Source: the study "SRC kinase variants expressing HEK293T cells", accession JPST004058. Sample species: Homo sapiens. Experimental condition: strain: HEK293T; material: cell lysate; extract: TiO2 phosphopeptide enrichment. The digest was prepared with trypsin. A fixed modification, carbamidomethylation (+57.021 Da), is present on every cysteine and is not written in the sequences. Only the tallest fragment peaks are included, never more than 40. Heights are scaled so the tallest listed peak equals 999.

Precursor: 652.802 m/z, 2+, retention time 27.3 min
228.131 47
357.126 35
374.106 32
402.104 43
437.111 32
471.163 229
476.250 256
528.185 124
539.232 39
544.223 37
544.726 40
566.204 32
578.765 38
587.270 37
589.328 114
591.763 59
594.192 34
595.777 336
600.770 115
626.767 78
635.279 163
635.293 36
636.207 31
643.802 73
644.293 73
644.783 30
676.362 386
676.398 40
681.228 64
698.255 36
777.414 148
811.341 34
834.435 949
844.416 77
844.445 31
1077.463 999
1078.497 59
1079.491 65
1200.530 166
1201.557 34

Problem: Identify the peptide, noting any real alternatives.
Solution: NLY(ph)GTSIDSVR (firm, 99%)

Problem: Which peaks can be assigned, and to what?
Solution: b2 at 228.131, int. Y(ph)GT at 402.104, b3 at 471.163, y4 at 476.250, b4 at 528.185, y9(2+) at 539.232, y10-17(2+) at 587.270, y5 at 589.328, y10(2+) at 595.777, prec-18(2+) at 643.802, prec-17(2+) at 644.293, y6 at 676.362, b6-18 at 698.255, y7 at 777.414, b7-18 at 811.341, y8 at 834.435, y9 at 1077.463